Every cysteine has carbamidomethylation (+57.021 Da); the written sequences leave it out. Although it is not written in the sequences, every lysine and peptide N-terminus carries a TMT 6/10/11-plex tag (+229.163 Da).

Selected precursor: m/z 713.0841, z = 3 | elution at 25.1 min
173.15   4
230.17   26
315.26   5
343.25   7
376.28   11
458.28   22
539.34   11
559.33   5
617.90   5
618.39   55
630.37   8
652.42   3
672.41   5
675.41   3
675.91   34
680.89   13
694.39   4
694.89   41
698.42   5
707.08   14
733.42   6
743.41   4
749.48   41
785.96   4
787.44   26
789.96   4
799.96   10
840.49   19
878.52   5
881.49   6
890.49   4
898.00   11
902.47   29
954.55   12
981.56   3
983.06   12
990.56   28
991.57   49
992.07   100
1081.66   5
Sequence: LDTIDDKEPLYK [0.99]
Molecular formula: C89[13C]12H164N17[15N]3O29
Theoretical neutral mass: 2136.2287 Da
Error: +0.8 ppm
Cleavages seen: 11 of 11
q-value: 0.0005
Organism: Chlamydomonas reinhardtii
What each peak is: tag ion 230.17; a1 315.26; b1 343.25; y1 376.28; b2 458.28; y2 539.34; b3 559.33; y6++ 618.39; b7++ 630.37; y3 652.42; b4 672.41; y7++ 675.91; b8++ 694.89; prec-H2O+++ 707.08; y8++ 733.42; b9++ 743.41; y4 749.48; b5 787.44; y9++ 789.96; b10++ 799.96; y10++ 840.49; y5 878.52; b11++ 881.49; y11++ 898.00; b6 902.47

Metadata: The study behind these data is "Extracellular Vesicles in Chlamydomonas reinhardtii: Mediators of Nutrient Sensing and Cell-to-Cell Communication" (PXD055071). The sample comes from Chlamydomonas reinhardtii. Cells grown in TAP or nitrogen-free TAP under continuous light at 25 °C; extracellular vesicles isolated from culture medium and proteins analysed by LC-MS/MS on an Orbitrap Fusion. Recorded for this sample: material: extracellular vesicles from culture medium. Cleavage enzyme: trypsin. Instrument: Orbitrap Fusion (fragmentation by HCD).